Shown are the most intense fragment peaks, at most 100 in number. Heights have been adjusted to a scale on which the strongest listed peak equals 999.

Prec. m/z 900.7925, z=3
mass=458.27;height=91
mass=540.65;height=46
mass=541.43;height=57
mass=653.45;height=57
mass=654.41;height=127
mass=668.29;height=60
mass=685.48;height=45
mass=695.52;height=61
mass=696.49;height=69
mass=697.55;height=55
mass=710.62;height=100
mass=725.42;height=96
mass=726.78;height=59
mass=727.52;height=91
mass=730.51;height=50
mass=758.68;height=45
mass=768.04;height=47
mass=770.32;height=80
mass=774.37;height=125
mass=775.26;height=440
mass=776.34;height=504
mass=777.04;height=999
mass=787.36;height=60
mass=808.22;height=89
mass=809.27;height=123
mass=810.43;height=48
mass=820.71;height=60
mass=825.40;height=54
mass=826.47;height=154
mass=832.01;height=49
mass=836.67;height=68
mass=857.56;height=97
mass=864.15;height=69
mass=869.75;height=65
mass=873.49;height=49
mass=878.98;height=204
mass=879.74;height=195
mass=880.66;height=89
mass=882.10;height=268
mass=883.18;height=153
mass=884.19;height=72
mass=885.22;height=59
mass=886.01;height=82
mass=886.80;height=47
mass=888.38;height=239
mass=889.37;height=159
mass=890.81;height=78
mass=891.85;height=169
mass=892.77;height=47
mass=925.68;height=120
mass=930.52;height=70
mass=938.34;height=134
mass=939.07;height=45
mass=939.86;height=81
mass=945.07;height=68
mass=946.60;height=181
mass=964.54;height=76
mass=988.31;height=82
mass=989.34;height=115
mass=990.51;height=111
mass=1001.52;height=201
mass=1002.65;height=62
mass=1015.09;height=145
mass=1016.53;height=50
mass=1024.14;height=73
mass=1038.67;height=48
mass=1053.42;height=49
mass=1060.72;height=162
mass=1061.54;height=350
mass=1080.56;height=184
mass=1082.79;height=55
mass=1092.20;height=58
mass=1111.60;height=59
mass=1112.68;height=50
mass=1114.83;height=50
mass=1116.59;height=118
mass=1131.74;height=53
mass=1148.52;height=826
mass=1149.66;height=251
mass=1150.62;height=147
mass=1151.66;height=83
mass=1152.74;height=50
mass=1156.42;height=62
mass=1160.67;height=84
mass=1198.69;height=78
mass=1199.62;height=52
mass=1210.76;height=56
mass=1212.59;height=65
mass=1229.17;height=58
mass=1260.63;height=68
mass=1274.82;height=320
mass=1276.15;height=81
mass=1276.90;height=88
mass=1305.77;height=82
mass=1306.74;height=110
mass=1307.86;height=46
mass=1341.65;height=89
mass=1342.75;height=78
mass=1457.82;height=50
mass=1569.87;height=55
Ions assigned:
654.41 y(5)
725.42 y(6)
777.04 y(13)(2+)
809.27 b(6)
810.43 b(6) 13C
826.47 y(7)
832.01 b(13)(2+)
882.10 y(15)(2+)
888.38 b(14)(2+)
925.68 y(8)
938.34 b(7)
946.60 y(16)(2+)
988.31 b(16)(2+)
1001.52 y(17)-H2O(2+)
1015.09 b(17)-H2O(2+)
1024.14 b(17)(2+)
1038.67 y(9)
1080.56 b(18)(2+)
1092.20 y(18)(2+)
1148.52 b(9)
1149.66 b(9) 13C
1160.67 b(19)(2+)
1212.59 y(20)(2+)
1274.82 b(21)(2+)
Hits:
  YLLQYQEPIPC(cam)EQLVTALC(cam)DIK(+6) - 0.99
PTMs: carbamidomethylation on C11, carbamidomethylation on C19 and a heavy SILAC label on K22
Chemical formula: C115[13C]6H192N28O37S2
Explained intensity: 41%
Bond coverage: 13 of 21
Protein: Proteasome subunit alpha type-4 (Psma4, Q9R1P0)
Location: 97-118
Taxon: Mus musculus
Observed mass: 2699.356 Da

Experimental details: The sample comes from Mus musculus. The sample: strain: TtT/GF; material: cultured cells; silac mix: vehicle (light) and TGFβ (heavy); fraction: fraction 3. Proteolysis: trypsin. The instrument used was LTQ Orbitrap. Fragment tolerance: 0.5 m/z.